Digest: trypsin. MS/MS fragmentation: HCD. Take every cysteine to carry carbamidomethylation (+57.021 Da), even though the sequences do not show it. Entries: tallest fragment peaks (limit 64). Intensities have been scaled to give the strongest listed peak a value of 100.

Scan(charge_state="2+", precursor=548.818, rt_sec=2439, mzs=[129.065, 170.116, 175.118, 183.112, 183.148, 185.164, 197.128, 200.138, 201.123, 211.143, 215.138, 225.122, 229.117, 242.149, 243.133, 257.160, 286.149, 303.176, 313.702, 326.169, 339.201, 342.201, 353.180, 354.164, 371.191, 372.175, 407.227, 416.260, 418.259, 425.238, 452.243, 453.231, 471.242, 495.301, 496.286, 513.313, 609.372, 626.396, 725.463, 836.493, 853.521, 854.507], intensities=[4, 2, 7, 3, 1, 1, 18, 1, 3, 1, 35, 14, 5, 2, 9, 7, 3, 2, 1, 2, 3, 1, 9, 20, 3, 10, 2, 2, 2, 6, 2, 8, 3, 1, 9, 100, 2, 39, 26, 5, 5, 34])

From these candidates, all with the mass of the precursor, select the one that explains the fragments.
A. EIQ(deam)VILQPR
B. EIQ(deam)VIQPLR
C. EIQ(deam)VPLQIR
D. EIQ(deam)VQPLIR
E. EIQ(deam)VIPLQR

Choice E (EIQ(deam)VIPLQR).

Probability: 0.99
Fragment assignments: 175.118 y1, 303.176 y2, 416.260 y3, 513.313 y4, 257.160 y4(2+), 626.396 y5, 313.702 y5(2+), 725.463 y6, 854.507 y7, 243.133 b2, 372.175 b3, 471.242 b4, 286.149 y2-NH3, 495.301 y4-H2O, 496.286 y4-NH3, 609.372 y5-NH3, 225.122 b2-H2O, 354.164 b3-H2O, 453.231 b4-H2O, 215.138 a2, 183.148 int. IP-CO, 201.123 int. Q(deam)V-CO, 211.143 int. IP, 229.117 int. Q(deam)V, 242.149 int. LQ, 339.201 int. PLQ, 342.201 int. IQ(deam)V